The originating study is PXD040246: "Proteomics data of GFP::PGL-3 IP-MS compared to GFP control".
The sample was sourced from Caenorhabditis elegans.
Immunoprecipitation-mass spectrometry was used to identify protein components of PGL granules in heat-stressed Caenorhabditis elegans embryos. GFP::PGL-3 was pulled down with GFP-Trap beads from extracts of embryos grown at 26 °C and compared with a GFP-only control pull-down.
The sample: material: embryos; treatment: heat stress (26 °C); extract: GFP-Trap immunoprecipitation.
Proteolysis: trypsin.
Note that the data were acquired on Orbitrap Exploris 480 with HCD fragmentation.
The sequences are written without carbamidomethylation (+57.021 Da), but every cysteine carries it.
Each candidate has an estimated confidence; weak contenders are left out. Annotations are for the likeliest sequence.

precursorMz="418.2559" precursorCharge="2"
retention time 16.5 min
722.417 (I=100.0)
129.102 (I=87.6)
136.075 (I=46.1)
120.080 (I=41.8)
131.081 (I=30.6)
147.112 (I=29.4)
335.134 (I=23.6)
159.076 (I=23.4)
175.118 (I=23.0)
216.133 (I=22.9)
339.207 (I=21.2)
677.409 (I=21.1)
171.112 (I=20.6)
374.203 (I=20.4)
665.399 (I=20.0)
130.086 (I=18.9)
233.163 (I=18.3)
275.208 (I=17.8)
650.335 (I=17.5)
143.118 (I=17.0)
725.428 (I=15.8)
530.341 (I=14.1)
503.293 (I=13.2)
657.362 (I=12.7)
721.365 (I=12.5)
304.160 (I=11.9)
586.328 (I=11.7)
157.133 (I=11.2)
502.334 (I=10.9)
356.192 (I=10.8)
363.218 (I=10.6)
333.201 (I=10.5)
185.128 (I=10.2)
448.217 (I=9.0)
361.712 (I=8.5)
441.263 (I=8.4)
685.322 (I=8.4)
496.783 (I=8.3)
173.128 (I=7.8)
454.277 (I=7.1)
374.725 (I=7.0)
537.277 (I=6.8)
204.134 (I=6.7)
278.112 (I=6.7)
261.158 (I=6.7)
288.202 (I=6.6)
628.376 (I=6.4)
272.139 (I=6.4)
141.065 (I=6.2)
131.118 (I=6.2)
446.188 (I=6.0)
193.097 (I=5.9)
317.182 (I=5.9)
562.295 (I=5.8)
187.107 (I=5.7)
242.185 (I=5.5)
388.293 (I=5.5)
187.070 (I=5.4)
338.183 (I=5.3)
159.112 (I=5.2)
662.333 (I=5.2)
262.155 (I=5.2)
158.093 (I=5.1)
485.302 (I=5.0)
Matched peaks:
y1-18: 129.102
y1-17: 130.086
imm(Y): 136.075
a2: 143.118
y1: 147.112
b2: 171.112
y2: 275.208
y5^2: 333.201
int. GYN: 335.134
y6^2: 361.712
y3: 388.293
b4: 448.217
y4-17: 485.302
y4: 502.334
y5: 665.399
y6: 722.417
Rank 1: LGYNLKK (prob. 99%)
Mods: none; Precursor error: +1.1 ppm; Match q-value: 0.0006; From protein: RNA polymerase II-associated factor 1 homolog (pafo-1, P90783); Position in protein: 147-153; Protein's organism: Caenorhabditis elegans; Precursor neutral mass: 834.497 Da